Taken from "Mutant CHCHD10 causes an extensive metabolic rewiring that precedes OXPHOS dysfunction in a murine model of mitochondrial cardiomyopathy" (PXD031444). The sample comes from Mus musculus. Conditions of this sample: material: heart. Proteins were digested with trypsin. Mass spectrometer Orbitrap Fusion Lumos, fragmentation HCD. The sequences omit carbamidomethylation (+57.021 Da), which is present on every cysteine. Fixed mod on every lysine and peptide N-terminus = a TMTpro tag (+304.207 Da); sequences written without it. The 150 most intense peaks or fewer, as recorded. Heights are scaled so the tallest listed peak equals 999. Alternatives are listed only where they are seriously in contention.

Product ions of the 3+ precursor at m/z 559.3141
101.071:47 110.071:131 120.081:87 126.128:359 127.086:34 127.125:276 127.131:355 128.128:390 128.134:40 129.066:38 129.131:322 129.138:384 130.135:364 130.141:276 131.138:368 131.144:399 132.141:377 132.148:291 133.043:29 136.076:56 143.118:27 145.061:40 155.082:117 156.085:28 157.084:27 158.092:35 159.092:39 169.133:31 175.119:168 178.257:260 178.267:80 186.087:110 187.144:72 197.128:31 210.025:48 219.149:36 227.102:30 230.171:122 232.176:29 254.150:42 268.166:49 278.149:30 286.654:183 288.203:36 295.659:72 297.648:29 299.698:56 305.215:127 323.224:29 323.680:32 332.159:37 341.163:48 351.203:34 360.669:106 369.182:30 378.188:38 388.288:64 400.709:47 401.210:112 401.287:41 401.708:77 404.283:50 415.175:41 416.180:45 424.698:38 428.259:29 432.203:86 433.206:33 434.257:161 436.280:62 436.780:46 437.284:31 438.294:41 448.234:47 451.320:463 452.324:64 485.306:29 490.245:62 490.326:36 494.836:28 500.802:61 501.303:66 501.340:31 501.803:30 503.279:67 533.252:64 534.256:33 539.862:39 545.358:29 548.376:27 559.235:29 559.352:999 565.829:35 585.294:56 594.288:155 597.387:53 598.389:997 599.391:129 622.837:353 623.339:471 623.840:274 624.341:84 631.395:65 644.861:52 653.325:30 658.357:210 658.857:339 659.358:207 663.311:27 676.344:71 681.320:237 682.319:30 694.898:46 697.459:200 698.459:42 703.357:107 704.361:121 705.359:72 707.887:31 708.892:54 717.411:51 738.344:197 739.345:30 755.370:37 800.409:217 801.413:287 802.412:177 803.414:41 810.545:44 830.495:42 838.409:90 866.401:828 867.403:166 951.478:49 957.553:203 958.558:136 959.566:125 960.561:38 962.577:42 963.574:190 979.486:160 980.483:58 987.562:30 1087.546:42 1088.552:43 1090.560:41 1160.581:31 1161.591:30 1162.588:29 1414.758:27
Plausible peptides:
1) ECSGQLVFK (confidence 90%)
Molecular formula: C62[13C]14H124N14[15N]4O21S | Intensity explained: 48% | Cleavages seen: 8 of 8 | Organism: Mus musculus | Measured neutral mass: 1674.920 Da | Order not fixed by the main ion series: none
Annotation: 451.32 = y1; 598.39 = y2; 299.70 = y2^2; 697.46 = y3; 810.55 = y4; 434.26 = b1; 594.29 = b2; 681.32 = b3; 738.34 = b4; 866.40 = b5; 979.49 = b6; 663.31 = b3-H2O; 653.33 = a3; 838.41 = a5; 101.07 = imm Q; 120.08 = imm F; 133.04 = imm C(cam); 305.22 = tag ion; 126.13 = reporter ion; 127.13 = reporter ion; 127.13 = reporter ion; 128.13 = reporter ion; 128.13 = reporter ion; 129.13 = reporter ion; 129.14 = reporter ion; 130.14 = reporter ion; 130.14 = reporter ion; 131.14 = reporter ion; 131.14 = reporter ion; 132.14 = reporter ion; 132.15 = reporter ion; 452.32 = y1 13C; 599.39 = y2 13C; 682.32 = b3 13C; 698.46 = y3 13C; 739.35 = b4 13C; 867.40 = b5 13C; 980.48 = b6 13C